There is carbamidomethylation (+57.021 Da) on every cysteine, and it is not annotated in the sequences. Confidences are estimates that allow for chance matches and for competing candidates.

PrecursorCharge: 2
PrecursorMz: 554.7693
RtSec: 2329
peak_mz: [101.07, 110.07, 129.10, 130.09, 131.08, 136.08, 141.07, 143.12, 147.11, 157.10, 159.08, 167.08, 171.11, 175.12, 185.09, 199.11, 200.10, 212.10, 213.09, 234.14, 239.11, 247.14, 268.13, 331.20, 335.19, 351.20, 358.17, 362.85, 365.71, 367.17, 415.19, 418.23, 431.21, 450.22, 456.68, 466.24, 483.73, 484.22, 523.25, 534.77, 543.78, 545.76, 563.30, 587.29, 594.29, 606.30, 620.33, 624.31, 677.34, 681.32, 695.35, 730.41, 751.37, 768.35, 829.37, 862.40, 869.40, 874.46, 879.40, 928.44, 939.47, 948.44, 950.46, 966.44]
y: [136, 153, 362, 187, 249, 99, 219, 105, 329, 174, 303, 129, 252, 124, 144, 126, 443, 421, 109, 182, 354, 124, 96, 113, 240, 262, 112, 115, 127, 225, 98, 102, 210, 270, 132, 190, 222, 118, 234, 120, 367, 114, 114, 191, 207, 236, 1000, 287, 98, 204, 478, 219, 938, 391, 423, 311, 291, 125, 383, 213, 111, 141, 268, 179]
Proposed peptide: GTAQMGIDTSK, almost certain
Calculated monoisotopic mass: 1107.5230 Da; Precursor mass error: +0.9 ppm; Share of listed intensity explained: 40%; Species: Mus musculus; Measured neutral mass: 1107.524 Da; Order not shown by the fragments: G1-T2, A3-Q4
Annotation: {"y1": 147.11, "y2": 234.14, "y3": 335.19, "y4": 450.22, "y5": 563.30, "y6": 620.33, "y7": 751.37, "y9": 950.46, "b2": 159.08, "b4": 358.17, "y1-H2O": 129.10, "y1-NH3": 130.09, "y8-NH3": 862.40, "y8-H2O^2": 431.21, "b2-H2O": 141.07, "b3-H2O": 212.10, "a2": 131.08, "precursor-H2O^2": 545.76, "Imm-Q": 101.07}
Probable co-eluting peptide: SPERTEEVLSPDGSPSKSPSK, charge 4, m/z 554.28; its peaks: b2 185.09, y3 331.20, y4 418.23, y7 730.41, b7 829.37, y9 874.46, b8 928.44

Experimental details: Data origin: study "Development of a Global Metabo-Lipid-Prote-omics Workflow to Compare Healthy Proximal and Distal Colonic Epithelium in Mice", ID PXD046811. Species: Mus musculus. Recorded for this sample: genotype: wild type; health: healthy. Proteins were subjected to digestion with trypsin. MS instrument: Q Exactive HF-X | fragmentation: HCD.